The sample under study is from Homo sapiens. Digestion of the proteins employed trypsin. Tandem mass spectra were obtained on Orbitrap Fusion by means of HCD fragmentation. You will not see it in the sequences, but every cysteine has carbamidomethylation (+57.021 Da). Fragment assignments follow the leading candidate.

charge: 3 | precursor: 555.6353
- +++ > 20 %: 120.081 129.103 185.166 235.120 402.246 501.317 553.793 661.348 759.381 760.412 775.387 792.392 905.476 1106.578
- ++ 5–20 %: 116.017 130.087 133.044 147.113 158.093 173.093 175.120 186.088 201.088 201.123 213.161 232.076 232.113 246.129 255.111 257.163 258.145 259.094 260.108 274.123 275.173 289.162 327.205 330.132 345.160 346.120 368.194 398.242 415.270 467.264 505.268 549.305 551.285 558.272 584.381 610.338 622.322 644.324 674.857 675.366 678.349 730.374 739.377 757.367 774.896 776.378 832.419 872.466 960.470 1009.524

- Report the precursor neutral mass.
  Result 1663.884 Da; calc: (m/z − 1.00728) × 3.

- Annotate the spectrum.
  661.348 is y5, 760.412 is y6, 792.392 is b7, 905.476 is b8, 501.317 is y4, 402.246 is y3, 120.081 is immonium F, 133.044 is immonium C(cam), 158.093 is y1-NH3, 678.349 is b6, 175.120 is y1, 289.162 is y2, 549.305 is b5, 644.324 is y5-NH3

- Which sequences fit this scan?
  KTATFENIVCVLNR, probability 99%
Looks chimeric with: LVNACLAEELPHIHAFEQK (4+), giving 147.113 is y1, 213.161 is b2, 275.173 is y2, 327.205 is b3, 398.242 is b4, 551.285 is y4, 558.272 is b5, 622.322 is y5, 759.381 is y6, 872.466 is y7, 1009.524 is y8, 1106.578 is y9